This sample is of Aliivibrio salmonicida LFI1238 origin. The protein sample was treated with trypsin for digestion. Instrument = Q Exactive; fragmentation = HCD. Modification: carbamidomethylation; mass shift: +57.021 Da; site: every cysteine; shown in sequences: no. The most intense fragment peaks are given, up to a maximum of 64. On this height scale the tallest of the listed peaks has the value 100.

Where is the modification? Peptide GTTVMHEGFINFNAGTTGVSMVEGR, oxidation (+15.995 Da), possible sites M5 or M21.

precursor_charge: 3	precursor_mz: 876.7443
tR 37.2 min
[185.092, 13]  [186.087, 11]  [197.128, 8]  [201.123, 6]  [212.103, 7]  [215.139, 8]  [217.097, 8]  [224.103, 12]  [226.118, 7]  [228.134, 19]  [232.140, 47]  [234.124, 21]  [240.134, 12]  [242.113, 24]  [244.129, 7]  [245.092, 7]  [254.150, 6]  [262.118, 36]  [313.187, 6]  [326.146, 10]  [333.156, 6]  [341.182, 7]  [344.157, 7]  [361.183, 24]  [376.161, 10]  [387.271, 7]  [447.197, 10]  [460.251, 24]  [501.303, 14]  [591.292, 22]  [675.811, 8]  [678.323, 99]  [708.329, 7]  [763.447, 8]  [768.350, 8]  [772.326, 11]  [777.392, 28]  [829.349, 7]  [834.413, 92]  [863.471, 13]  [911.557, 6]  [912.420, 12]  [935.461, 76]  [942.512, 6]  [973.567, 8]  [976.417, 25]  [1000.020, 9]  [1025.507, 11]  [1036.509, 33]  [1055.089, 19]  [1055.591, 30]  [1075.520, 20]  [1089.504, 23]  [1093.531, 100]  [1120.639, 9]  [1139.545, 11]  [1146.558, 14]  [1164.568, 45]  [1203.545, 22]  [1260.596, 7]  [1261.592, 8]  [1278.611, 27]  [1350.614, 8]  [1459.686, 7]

y6 at 678.323, y8 at 834.413 and y11 at 1093.531 will fit M5 but will not fit M21. It sits on M5: GTTVM(+15.99)HEGFINFNAGTTGVSMVEGR.

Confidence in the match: 99%
Marked peaks: 186.087 -> int. NA | 201.123 -> int. TV | 226.118 -> int. GVS-H2O | 228.134 -> int. IN | 232.140 -> y2 | 234.124 -> int. NF-CO | 242.113 -> b3-H2O | 244.129 -> int. GVS | 262.118 -> int. NF | 333.156 -> int. FNA | 341.182 -> b4-H2O | 344.157 -> y3-NH3 | 361.183 -> y3 | 376.161 -> int. NFN | 447.197 -> int. NFNA | 460.251 -> y4 | 591.292 -> y5 | 675.811 -> b12++ | 678.323 -> y6 | 708.329 -> b7-CH4SO | 768.350 -> b14++ | 772.326 -> b7 | 777.392 -> y7 | 829.349 -> b8 | 834.413 -> y8 | 912.420 -> b9-CH4SO | 935.461 -> y9 | 976.417 -> b9 | 1025.507 -> b10-CH4SO | 1036.509 -> y10 | 1075.520 -> y11-H2O | 1089.504 -> b10 | 1093.531 -> y11 | 1139.545 -> b11-CH4SO | 1146.558 -> y12-H2O | 1164.568 -> y12 | 1203.545 -> b11 | 1260.596 -> y13-H2O | 1261.592 -> y13-NH3 | 1278.611 -> y13 | 1350.614 -> b12